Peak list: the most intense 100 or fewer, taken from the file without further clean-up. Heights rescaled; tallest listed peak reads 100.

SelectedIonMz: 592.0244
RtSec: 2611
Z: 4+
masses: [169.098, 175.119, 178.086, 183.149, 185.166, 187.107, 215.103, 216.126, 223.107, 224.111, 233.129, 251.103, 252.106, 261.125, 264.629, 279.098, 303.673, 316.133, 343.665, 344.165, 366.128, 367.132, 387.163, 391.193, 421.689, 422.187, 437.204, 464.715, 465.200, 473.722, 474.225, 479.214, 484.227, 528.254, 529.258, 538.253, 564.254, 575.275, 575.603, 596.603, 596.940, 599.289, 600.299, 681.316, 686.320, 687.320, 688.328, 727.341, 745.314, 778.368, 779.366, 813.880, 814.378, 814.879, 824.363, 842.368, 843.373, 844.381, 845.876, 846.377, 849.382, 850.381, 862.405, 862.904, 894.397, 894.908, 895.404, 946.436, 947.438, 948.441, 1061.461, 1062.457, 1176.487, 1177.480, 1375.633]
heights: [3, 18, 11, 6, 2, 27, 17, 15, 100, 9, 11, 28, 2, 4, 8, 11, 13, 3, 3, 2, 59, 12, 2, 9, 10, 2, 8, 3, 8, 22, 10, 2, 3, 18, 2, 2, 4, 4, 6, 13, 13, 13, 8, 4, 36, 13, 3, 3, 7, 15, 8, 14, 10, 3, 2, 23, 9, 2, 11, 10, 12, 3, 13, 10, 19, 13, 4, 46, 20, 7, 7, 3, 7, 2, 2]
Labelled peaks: y1 175.119 | y3 391.193 | y4 528.254 | y4++ 264.629 | y5 599.289 | y6 686.320 | y6++ 343.665 | y7 849.382 | y8 946.436 | y8++ 473.722 | y9 1061.461 | y10 1176.487 | y12 1375.633 | y15++ 845.876 | y15+++ 564.254 | y16++ 894.397 | y16+++ 596.603 | b2 251.103 | b3 366.128 | b4 465.200 | y8-H2O++ 464.715 | y15-CH4SO++ 813.880 | y16-CH4SO++ 862.405 | a2 223.107 | a4 437.204 | int(PA) 169.098 | int(DV-CO) 187.107 | int(DV) 215.103 | int(PY-CO) 233.129 | int(PY) 261.125 | int(YD) 279.098 | int(PAM[Oxidation]) 316.133 | a2 isotope 224.111 | b2 isotope 252.106 | y6++ isotope 344.165 | b3 isotope 367.132 | y8++ isotope 474.225 | y4 isotope 529.258 | y16+++ isotope 596.940 | y6 isotope 687.320 | y6 2nd isotope 688.328 | y15-CH4SO++ isotope 814.378 | y15-CH4SO++ 2nd isotope 814.879 | y15++ isotope 846.377 | y7 isotope 850.381 | y16-CH4SO++ isotope 862.904 | y8 isotope 947.438 | y8 2nd isotope 948.441 | y9 isotope 1062.457 | y10 isotope 1177.480
Candidates, best first:
#1 SYDVLPPAM[Oxidation]AKDDPYSAHTDR - almost certain
Formula: C102H153N27O36S
Calculated monoisotopic mass: 2364.0692 Da
Matched intensity: 80%
Observed mass: 2364.068 Da

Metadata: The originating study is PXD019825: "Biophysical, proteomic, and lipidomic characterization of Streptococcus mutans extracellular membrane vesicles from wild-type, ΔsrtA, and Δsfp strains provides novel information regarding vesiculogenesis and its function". Organism: Streptococcus mutans serotype C. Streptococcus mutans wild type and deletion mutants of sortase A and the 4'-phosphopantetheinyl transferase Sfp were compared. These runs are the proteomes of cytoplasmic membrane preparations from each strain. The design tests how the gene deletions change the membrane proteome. Sample details: material: cytoplasmic membrane; medium: Terleckyj defined medium; genotype: wild type. Digestion of the proteins employed trypsin. MS used: Q Exactive HF.